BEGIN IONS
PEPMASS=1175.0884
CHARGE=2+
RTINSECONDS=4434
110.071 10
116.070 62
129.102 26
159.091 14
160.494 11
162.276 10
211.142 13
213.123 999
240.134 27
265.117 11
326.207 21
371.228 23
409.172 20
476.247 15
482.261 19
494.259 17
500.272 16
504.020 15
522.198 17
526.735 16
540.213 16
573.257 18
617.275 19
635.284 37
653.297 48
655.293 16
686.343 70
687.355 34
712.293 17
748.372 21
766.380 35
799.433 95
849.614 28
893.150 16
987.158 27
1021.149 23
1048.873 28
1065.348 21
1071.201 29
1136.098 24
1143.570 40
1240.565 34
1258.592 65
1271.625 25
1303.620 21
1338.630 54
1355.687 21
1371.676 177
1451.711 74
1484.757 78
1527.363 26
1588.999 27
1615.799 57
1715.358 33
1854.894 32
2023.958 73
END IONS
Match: IGSTYMLTQDEVLWEKELPP
How sure: 90%
Modifications: none; Monoisotopic mass: 2348.1610 Da; Mass error: +0.5 ppm; Backbone bonds with an ion: 7 of 19; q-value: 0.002; Protein: Major vault protein (MVP, Q3SYU9); Position in protein: 402-421; Observed mass: 2348.162 Da; Order not shown by the fragments: I1-M6, T8-V12, W14-E17
Fragment ions: y_1 at 116.070; y_2 at 213.123; y_3 at 326.207; b_6 at 653.297; b_7 at 766.380; b_12 at 1338.630; b_13 at 1451.711; b_17 at 2023.958; b_3-18 at 240.134; b_6-18 at 635.284; b_7-18 at 748.372; int LP at 211.142; int TY at 265.117; int KEL at 371.228; int GSTY at 409.172; int EKEL at 500.272; W immonium at 159.091

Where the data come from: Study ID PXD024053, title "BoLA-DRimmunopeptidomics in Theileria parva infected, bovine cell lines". Sample organism: Bos taurus. These are peptides measured without any protease digest.